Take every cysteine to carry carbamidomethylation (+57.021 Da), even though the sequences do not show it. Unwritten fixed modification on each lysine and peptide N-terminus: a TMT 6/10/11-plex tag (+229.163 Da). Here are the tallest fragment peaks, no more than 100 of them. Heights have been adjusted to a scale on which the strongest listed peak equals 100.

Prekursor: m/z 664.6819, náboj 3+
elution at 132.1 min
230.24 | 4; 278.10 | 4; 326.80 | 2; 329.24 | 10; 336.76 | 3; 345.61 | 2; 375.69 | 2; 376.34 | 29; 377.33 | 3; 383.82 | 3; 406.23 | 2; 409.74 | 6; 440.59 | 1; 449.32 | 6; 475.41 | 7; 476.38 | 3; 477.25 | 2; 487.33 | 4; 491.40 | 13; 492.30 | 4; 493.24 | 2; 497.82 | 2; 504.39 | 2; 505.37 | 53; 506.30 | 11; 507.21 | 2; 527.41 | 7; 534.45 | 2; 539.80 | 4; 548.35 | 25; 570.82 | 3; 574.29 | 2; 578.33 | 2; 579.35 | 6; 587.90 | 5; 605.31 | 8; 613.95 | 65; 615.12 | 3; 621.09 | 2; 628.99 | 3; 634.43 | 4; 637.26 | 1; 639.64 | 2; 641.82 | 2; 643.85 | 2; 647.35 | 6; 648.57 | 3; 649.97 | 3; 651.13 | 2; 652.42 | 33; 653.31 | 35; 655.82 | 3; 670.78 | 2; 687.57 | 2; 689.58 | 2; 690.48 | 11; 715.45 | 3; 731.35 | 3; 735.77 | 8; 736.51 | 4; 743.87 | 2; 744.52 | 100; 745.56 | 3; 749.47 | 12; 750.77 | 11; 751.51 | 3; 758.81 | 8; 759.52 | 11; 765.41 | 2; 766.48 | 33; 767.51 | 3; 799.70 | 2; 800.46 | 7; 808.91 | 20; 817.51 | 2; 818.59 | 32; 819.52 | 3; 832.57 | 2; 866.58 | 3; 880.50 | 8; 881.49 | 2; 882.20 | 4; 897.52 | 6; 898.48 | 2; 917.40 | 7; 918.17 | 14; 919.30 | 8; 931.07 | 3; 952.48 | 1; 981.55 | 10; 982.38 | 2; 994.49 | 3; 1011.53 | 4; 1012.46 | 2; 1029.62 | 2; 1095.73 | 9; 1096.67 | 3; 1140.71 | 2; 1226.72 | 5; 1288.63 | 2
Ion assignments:
376.34: y1
505.37: y2
652.42: y3
766.48: y4
897.52: y5
449.32: y5^2
1011.53: y6
587.90: y7^2
329.24: b1
527.41: b3
690.48: b4
818.59: b5
981.55: b6
491.40: b6^2
1095.73: b7
548.35: b7^2
1226.72: b8
613.95: b8^2
744.52: b10^2
808.91: b11^2
487.33: y2-H2O
634.43: y3-H2O
749.47: y4-NH3
880.50: y5-NH3
377.33: y1 M+1
767.51: y4 M+1
819.52: b5 M+1
881.49: y5-NH3 M+1
898.48: y5 M+1
982.38: b6 M+1
1012.46: y6 M+1
1096.67: b7 M+1
Peptide call: VPTYQYNMNFEK (99%)
Modified residues: only the fixed ones | Formula: C86[13C]8H140N18[15N]2O25S | Theoretical neutral mass: 1991.0228 Da | Error: +0.5 ppm | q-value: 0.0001 | Protein: Caspase-7 (CASP7, P55210) | Location: 55-66 | Taxon: Homo sapiens | Precursor neutral mass: 1991.024 Da

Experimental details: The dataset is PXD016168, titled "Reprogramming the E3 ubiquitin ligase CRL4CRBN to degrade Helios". The sample was obtained from Homo sapiens. Protease used: trypsin. Which instrument and fragmentation? Orbitrap Fusion Lumos and CID. Low-resolution MS/MS; allow 0.5 m/z on fragment masses.